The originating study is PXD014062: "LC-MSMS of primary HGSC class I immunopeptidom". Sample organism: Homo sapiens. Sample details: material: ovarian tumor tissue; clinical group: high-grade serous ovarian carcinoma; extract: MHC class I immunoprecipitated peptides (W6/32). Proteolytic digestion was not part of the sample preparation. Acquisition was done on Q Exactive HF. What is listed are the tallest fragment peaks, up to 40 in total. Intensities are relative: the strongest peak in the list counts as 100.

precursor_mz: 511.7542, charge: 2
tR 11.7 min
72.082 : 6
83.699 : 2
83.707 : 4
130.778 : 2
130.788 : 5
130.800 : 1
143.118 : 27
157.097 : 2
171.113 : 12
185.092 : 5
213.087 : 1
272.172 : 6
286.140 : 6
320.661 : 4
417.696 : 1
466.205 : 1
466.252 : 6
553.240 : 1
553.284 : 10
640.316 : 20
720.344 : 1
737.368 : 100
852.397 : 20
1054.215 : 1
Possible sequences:
- AVDPSSGHPR (prob. 0.99)
Molecular formula: C42H67N15O15
Monoisotopic mass: 1021.4941 Da
Backbone bonds with an ion: 6 of 9
Protein match: Cilia- and flagella-associated protein 97 (CFAP97, Q9P2B7)
Neutral mass: 1021.494 Da
Annotated peaks:
mz,ion
272.17,y2
466.25,y4
553.28,y5
640.32,y6
320.66,y6 2+
737.37,y7
852.40,y8
171.11,b2
286.14,b3
720.34,y7-NH3
417.70,y8-H2O 2+
143.12,a2
157.10,internal PS-CO
185.09,internal PS
213.09,internal DP
466.21,internal PSSGH
72.08,V immonium